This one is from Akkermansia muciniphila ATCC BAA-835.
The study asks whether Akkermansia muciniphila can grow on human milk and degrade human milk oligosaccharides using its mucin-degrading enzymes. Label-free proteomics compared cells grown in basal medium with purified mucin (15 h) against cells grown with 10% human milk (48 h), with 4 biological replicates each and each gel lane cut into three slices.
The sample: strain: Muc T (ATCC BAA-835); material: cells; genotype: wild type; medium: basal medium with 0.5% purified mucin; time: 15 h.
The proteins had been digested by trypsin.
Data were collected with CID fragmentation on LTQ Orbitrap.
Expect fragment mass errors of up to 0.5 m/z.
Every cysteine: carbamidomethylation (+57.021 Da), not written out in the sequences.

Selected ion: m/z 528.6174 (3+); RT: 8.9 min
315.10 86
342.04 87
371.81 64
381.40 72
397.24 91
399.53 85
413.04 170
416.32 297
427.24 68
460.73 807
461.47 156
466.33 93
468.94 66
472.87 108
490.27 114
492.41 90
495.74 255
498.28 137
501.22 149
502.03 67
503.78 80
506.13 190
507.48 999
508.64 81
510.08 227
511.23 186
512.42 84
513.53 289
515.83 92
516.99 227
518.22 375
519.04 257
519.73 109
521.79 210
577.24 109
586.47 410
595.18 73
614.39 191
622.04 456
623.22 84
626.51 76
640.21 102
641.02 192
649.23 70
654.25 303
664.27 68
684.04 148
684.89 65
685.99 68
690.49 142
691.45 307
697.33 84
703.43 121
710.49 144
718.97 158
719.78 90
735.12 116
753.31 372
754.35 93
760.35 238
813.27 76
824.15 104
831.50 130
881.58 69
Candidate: M[Oxidation]GHAGAIVAGGKGTAAAK
Est. probability: 99%
Not ruled out: none close
Elemental formula: C66H114N22O21S | Calculated mass: 1582.8250 Da | Precursor mass error: +3.4 ppm | Backbone bonds with an ion: 10 of 17 | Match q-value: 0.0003 | Organism: Akkermansia muciniphila | Measured neutral mass: 1582.830 Da
Assigned peaks:
315.10 86 unassigned
342.04 87 b3
371.81 64 unassigned
381.40 72 unassigned
397.24 91 unassigned
399.53 85 unassigned
413.04 170 b4 or b9(2+)
416.32 297 y10(2+)
427.24 68 unassigned
460.73 807 y16(3+) or b11-H2O(2+)
461.47 156 unassigned
466.33 93 unassigned
468.94 66 unassigned
472.87 108 unassigned
490.27 114 unassigned
492.41 90 unassigned
495.74 255 unassigned
498.28 137 unassigned
501.22 149 y6-NH3
502.03 67 y6-NH3 isotope
503.78 80 unassigned
506.13 190 unassigned
507.48 999 unassigned
508.64 81 unassigned
510.08 227 unassigned
511.23 186 unassigned
512.42 84 unassigned
513.53 289 unassigned
515.83 92 unassigned
516.99 227 unassigned
518.22 375 y6
519.04 257 unassigned
519.73 109 unassigned
521.79 210 unassigned
577.24 109 unassigned
586.47 410 y14(2+)
595.18 73 unassigned
614.39 191 unassigned
622.04 456 y15(2+)
623.22 84 unassigned
626.51 76 unassigned
640.21 102 unassigned
641.02 192 unassigned
649.23 70 unassigned
654.25 303 b7
664.27 68 unassigned
684.04 148 b16(2+)
684.89 65 unassigned
685.99 68 unassigned
690.49 142 y16(2+)
691.45 307 unassigned
697.33 84 unassigned
703.43 121 y8
710.49 144 unassigned
718.97 158 y17(2+)
719.78 90 unassigned
735.12 116 unassigned
753.31 372 b8
754.35 93 b8 isotope
760.35 238 y9
813.27 76 unassigned
824.15 104 unassigned
831.50 130 y10
881.58 69 unassigned